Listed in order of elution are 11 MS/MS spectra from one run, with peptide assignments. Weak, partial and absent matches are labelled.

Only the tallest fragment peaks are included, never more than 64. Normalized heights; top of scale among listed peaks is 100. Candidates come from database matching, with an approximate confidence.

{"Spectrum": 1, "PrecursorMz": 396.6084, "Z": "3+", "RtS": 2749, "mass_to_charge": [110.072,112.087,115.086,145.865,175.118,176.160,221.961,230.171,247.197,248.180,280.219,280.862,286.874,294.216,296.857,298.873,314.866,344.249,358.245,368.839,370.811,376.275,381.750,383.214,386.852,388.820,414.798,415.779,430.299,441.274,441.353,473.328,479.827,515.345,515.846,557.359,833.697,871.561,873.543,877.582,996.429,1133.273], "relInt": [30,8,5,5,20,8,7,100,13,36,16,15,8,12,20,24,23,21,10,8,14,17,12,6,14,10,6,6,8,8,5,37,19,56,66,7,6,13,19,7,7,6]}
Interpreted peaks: no ion series assigned
Peptide call: none found
Observed mass: 1186.803 Da

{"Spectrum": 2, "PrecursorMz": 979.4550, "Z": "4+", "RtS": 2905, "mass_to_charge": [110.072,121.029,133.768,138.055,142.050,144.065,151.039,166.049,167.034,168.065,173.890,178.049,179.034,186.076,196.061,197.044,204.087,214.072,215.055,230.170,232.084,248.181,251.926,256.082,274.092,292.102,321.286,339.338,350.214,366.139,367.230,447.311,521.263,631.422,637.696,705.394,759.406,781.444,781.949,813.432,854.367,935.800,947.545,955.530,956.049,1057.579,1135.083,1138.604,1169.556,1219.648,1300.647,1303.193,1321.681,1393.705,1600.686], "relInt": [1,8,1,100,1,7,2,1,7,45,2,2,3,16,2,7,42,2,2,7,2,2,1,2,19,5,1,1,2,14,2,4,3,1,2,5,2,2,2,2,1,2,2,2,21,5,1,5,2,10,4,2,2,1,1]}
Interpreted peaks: no ion series assigned
Peptide call: no reliable match
Observed mass: 3913.791 Da

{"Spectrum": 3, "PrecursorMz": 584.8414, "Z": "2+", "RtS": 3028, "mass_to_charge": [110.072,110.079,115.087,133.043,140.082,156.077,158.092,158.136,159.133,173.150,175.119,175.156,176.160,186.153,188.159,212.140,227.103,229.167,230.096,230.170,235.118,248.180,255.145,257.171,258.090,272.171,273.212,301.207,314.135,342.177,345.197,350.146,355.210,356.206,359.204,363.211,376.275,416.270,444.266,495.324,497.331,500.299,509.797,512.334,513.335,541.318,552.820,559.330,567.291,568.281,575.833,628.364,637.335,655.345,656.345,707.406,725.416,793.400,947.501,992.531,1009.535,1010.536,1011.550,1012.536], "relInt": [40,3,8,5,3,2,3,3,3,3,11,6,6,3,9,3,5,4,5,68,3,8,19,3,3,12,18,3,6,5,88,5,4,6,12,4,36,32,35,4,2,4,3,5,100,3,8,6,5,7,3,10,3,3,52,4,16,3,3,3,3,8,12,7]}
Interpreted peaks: no ion series assigned
Peptide call: unidentified
Observed mass: 1167.668 Da

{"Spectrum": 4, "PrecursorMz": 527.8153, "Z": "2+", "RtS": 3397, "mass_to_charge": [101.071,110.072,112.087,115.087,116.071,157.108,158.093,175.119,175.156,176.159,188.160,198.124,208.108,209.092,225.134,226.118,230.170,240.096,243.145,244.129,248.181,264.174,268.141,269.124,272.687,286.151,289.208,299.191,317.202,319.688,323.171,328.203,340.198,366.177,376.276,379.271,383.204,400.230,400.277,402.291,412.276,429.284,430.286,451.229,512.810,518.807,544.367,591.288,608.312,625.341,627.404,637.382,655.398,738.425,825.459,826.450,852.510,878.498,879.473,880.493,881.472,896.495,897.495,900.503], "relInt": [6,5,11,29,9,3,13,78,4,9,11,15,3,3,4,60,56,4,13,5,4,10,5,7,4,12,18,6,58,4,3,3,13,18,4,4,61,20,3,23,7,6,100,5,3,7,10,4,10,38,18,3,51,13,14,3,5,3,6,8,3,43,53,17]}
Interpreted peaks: 101.071 (imm Q) | 112.087 (imm R-NH3) | 157.108 (y1-H2O) | 158.093 (y1-NH3) | 175.119 (y1) | 198.124 (internal PQ-CO) | 226.118 (internal PQ) | 230.170 (tag ion) | 286.151 (y2-NH3) | 289.208 (a1) | 317.202 (b1) | 323.171 (internal PQP) | 383.204 (y3-NH3) | 400.230 (y3) | 402.291 (a2) | 412.276 (b2-H2O) | 430.286 (b2) | 451.229 (internal PQPQ) | 518.807 (precursor-H2O^2) | 608.312 (y5-NH3) | 625.341 (y5) | 627.404 (a4) | 637.382 (b4-H2O) | 655.398 (b4) | 738.425 (y6)
Peptide call: (tmt)-SLPQPQR (25%)
Observed mass: 1053.616 Da

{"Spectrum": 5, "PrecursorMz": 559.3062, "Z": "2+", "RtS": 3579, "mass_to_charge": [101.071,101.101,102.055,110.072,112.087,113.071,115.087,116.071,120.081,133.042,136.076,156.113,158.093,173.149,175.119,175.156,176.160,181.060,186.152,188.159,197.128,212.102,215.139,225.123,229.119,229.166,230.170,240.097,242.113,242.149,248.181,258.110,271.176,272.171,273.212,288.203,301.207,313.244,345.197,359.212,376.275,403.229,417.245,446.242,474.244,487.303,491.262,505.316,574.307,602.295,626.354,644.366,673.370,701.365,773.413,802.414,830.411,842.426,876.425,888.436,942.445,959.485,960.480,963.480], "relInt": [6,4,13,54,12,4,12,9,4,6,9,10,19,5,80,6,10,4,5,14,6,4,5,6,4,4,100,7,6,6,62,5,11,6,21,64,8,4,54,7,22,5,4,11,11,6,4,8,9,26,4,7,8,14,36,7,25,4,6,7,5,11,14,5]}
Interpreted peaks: 101.071 (imm Q) | 102.055 (imm E) | 112.087 (imm R-NH3) | 158.093 (y1-NH3) | 175.119 (y1) | 230.170 (tag ion) | 271.176 (y2-NH3) | 288.203 (y2) | 345.197 (b1) | 417.245 (y3) | 446.242 (a2) | 474.244 (b2) | 626.354 (y5-H2O) | 644.366 (y5) | 673.370 (a4) | 701.365 (b4) | 773.413 (y6) | 802.414 (a5) | 830.411 (b5)
Peptide call: (tmt)-DEVQELR (60%)
Observed mass: 1116.598 Da

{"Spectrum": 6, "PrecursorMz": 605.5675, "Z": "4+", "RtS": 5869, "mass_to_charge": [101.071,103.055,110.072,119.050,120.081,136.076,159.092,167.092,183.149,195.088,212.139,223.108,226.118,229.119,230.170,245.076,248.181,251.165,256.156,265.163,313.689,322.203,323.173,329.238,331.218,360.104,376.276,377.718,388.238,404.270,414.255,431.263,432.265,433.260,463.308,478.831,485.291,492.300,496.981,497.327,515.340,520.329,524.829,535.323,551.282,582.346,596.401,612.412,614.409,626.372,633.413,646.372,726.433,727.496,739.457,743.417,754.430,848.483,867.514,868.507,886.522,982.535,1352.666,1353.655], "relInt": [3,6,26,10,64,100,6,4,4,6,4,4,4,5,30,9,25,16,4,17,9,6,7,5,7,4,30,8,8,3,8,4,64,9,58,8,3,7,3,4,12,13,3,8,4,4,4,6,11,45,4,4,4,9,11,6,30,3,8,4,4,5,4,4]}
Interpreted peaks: 101.071 (imm Q) | 120.081 (imm F) | 136.076 (imm Y) | 226.118 (internal PQ) | 229.119 (internal LD) | 230.170 (tag ion) | 245.076 (internal DE) | 313.689 (y3^2) | 323.173 (internal PPQ) | 331.218 (b1) | 360.104 (internal DED) | 376.276 (y1) | 404.270 (a2) | 414.255 (b2-H2O) | 432.265 (b2) | 463.308 (y2) | 551.282 (internal PPQLD) | 626.372 (b4) | 726.433 (a5) | 739.457 (y4) | 754.430 (b5) | 867.514 (b6) | 868.507 (y5-H2O) | 886.522 (y5) | 982.535 (b7)
Peptide call: (tmt)-TTPPQLDEDGSYFLYSK(tmt) (99%)
Mods: a TMT 6/10/11-plex tag on the N-terminus and a TMT 6/10/11-plex tag on K17
Formula: C105[13C]8H169N21[15N]2O35
Matched intensity: 64%
Bond coverage: 11 of 16
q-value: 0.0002
Observed mass: 2418.241 Da

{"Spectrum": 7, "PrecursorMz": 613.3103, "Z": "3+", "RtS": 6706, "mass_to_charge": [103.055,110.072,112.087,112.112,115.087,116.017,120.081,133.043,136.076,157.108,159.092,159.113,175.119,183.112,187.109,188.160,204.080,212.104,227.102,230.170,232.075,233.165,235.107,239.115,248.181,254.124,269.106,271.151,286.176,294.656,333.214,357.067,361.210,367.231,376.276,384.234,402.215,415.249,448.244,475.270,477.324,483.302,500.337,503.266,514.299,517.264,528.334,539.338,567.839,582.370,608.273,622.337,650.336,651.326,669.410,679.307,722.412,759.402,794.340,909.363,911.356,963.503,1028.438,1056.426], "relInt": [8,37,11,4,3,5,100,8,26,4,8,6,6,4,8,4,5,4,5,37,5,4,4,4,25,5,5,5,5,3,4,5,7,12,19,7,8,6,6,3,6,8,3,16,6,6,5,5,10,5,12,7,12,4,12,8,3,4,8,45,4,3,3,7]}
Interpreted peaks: no ion series assigned
Peptide call: none found
Observed mass: 1836.909 Da

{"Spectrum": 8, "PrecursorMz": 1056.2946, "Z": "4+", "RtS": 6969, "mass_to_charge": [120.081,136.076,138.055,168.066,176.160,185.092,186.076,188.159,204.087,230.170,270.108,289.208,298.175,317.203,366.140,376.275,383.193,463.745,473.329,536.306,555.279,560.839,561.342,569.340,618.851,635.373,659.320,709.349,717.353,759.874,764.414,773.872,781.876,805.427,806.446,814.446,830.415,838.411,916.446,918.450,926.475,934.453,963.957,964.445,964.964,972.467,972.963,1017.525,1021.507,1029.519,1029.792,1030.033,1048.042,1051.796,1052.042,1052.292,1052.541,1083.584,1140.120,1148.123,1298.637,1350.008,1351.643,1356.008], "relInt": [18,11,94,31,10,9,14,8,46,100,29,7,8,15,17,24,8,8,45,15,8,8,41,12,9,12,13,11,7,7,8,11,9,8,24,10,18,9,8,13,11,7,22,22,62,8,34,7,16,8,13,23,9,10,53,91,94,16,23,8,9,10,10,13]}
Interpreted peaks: no ion series assigned
Peptide call: no reliable match
Observed mass: 4221.149 Da

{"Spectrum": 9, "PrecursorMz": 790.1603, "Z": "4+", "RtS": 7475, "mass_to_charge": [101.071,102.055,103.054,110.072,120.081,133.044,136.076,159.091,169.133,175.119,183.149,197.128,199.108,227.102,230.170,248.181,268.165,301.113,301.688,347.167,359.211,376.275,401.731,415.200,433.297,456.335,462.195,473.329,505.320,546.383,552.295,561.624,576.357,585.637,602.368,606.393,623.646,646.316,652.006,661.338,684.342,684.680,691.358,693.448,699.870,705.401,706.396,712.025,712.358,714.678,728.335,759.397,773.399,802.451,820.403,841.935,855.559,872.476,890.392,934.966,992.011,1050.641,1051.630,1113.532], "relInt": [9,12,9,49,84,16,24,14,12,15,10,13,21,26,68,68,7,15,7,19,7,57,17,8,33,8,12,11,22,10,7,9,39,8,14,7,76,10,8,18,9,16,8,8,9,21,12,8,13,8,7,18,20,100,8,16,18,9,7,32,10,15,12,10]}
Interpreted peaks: no ion series assigned
Peptide call: not identified
Observed mass: 3156.612 Da

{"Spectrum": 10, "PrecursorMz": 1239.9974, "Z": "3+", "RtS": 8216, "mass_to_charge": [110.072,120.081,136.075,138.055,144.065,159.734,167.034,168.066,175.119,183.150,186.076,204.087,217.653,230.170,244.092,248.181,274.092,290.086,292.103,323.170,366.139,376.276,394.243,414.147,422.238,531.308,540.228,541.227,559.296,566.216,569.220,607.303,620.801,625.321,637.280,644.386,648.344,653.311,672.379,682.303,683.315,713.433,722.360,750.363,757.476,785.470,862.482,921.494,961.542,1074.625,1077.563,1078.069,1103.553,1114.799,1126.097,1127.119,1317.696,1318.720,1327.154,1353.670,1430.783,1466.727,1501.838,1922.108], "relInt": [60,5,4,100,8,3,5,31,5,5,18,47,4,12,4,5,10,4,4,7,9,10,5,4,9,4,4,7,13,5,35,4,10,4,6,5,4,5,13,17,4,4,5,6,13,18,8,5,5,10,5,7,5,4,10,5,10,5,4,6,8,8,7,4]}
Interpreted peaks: no ion series assigned
Peptide call: no reliable match
Observed mass: 3716.970 Da

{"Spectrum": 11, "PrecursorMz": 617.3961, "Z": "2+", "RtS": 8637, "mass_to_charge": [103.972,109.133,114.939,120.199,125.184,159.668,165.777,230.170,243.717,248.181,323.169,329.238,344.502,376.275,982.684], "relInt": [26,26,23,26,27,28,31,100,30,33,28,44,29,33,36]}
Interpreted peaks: no ion series assigned
Peptide call: no peptide assigned
Observed mass: 1232.778 Da

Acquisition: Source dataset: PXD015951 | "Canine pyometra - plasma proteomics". The sample originates from Canis lupus familiaris. Plasma proteome profiles of dogs with pyometra, a uterine inflammatory disease from secondary bacterial infection, were compared with clinically healthy dogs. Six healthy and six affected bitches were analysed with TMT sixplex labelling, with a pooled internal standard in each set. Recorded for this sample: material: blood plasma. The protein sample was treated with trypsin for digestion. Tandem mass spectra were obtained on Q Exactive Plus.